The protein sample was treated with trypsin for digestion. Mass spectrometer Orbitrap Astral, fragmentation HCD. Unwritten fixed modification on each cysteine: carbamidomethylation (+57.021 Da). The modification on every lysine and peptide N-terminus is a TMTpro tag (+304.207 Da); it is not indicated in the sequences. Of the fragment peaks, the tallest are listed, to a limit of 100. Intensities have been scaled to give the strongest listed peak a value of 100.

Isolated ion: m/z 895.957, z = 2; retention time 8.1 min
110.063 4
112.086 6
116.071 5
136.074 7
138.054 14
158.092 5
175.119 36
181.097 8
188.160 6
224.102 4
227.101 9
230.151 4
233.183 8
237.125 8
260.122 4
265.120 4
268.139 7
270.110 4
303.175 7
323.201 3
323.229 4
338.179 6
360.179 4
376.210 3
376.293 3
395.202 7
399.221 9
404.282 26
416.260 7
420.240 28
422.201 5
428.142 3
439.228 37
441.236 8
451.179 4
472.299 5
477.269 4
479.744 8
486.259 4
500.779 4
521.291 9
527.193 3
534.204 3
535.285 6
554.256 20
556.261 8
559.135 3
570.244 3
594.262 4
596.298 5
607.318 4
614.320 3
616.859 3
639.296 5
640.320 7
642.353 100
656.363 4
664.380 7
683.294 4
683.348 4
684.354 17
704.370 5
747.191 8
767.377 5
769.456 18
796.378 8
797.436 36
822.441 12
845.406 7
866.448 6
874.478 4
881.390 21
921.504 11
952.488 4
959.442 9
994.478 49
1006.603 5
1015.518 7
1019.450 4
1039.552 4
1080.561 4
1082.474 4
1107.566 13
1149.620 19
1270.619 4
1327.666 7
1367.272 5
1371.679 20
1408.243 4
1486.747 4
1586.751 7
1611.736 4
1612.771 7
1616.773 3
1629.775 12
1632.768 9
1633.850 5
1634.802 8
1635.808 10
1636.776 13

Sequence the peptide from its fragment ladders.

Since the precursor at m/z 895.957 has charge 2+, its neutral mass is 1789.899 Da.

For the y series, read from the C-terminus and start from water plus a proton (19.018):
y1 175.119: +156.101 = R
y2 338.179: +163.060 = Y
y3 439.228: +101.049 = T
y4 554.256: +115.028 = D
y5 683.294: +129.038 = E
y6 796.378: +113.084 = L/I
y8 994.478: +198.100 = a gap, perhaps P + T
y9 1107.566: +113.088 = L/I
y10 1270.619: +163.053 = Y
y11 1371.679: +101.060 = T
End of the y ladder to MH+: 419.23 = D with the terminal +304.21

b-ion series, N-terminus onward, starting at 1.007 (a proton):
b1 420.240: +419.233 = D with the terminal +304.21
b2 521.291: +101.051 = T
b3 684.354: +163.063 = Y
b4 797.436: +113.082 = L/I

These singly charged ions give only part of the sequence: DTYL[198.100 Da]LEDTYR. Leu and Ile weigh the same, so both are written L.

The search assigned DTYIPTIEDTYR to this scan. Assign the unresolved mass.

PT accounts for the 198.100 gap (calc. 198.100).
Calculated mass 1789.906 Da; observed 1789.899 Da.

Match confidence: 0.99
Assigned peaks:
- 112.09: imm(R-NH3)
- 136.07: imm(Y)
- 158.09: y(1)-NH3
- 175.12: y(1)
- 338.18: y(2)
- 420.24: b(1)
- 422.20: y(3)-NH3
- 439.23: y(3)
- 441.24: int. PTIE
- 521.29: b(2)
- 554.26: y(4)
- 556.26: int. PTIED
- 656.36: a(3)
- 683.29: y(5)
- 684.35: b(3)
- 796.38: y(6)
- 797.44: b(4)
- 994.48: y(8)
- 1107.57: y(9)
- 1270.62: y(10)
- 1371.68: y(11)
- 1616.77: b(11)